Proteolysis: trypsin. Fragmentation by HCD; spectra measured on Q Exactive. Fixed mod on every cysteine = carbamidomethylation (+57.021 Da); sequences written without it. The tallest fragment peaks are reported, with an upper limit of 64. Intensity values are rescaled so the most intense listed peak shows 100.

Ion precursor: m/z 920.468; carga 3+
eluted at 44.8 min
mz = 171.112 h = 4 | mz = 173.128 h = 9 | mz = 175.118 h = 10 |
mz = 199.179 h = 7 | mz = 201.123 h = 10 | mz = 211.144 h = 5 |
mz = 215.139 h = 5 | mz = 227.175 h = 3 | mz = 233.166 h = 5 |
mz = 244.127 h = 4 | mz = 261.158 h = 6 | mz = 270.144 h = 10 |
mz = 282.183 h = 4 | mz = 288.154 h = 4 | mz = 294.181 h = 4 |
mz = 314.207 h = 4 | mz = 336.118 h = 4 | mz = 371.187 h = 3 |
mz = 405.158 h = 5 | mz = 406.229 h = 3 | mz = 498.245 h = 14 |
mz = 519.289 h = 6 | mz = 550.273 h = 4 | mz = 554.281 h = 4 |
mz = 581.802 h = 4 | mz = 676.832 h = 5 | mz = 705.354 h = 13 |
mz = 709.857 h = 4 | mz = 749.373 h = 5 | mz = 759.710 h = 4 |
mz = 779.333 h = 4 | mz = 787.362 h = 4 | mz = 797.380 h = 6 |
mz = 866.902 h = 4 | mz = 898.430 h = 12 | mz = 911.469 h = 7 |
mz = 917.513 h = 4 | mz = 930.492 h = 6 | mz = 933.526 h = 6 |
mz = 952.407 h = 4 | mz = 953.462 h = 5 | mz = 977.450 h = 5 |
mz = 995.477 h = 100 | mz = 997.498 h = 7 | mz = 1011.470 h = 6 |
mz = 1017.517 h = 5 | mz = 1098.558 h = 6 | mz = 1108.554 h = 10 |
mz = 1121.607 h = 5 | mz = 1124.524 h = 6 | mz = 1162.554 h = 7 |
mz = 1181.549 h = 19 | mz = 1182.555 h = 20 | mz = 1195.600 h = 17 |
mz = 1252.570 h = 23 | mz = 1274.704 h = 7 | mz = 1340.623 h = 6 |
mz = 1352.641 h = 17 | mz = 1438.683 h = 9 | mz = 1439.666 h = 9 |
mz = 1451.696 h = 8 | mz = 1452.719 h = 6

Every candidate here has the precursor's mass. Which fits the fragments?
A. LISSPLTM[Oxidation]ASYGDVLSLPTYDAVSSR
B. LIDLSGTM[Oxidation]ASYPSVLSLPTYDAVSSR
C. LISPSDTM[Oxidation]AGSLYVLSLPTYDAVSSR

Select A (LISSPLTM[Oxidation]ASYGDVLSLPTYDAVSSR). Matched b and y ions per candidate: 14 for A, 11 for B and 12 for C.

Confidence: 99%
Matched peaks: y1 +R at 175.118, y5 at 519.289, y7 +YD at 797.380, y8 +T at 898.430, y9 +P at 995.477, y9++ at 498.245, y10 +L at 1108.554, y11 +S at 1195.600, b2 +LI at 227.175, b3 +S at 314.207, b9 at 930.492, b10 +S at 1017.517, b13 +YGD at 1352.641, b14 +V at 1451.696, y9-H2O at 977.450, a2 at 199.179, AV internal at 171.112, IS-CO internal at 173.128, IS internal at 201.123, PL internal at 211.144, LT internal at 215.139, ISS-H2O internal at 270.144, ISS internal at 288.154, YGD internal at 336.118